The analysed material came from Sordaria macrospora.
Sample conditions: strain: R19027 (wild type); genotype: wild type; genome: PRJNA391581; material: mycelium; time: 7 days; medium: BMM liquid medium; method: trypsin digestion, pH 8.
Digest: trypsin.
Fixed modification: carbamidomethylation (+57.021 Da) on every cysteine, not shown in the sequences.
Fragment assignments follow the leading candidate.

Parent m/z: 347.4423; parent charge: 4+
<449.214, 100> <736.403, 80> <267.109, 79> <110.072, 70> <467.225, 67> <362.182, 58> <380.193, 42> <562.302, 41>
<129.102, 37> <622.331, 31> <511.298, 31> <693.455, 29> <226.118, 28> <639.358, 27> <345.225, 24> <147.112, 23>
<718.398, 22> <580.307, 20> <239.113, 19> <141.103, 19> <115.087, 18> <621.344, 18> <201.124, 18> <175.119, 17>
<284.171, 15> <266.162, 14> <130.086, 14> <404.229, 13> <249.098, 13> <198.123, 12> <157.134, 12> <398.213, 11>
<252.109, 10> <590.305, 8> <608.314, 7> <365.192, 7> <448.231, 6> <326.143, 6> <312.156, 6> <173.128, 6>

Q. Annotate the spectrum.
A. 147.112 [y1] | 284.171 [y2] | 398.213 [y3] | 511.298 [y4] | 639.358 [y5] | 736.403 [y6] | 404.229 [y7++] | 267.109 [b2] | 380.193 [b3] | 467.225 [b4] | 580.307 [b5] | 129.102 [y1-H2O] | 130.086 [y1-NH3] | 266.162 [y2-H2O] | 622.331 [y5-NH3] | 249.098 [b2-H2O] | 362.182 [b3-H2O] | 449.214 [b4-H2O] | 562.302 [b5-H2O] | 239.113 [a2] | 173.128 [internal LS-CO] | 198.123 [internal PQ-CO] | 201.124 [internal LS] | 226.118 [internal PQ] | 252.109 [internal NH] | 365.192 [internal LNH] | 590.305 [internal PQLNH] | 110.072 [Imm-H]

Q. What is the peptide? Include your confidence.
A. HELSIAPQLNHK 99%

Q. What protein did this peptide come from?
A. Protein kinase domain-containing protein (SMACR_04408, A0A8S8ZN98), residues 329 to 340.

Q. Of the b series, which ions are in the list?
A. b2, b3, b4 and b5.

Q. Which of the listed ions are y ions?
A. y1, y2, y3, y4, y5, y6 and y7.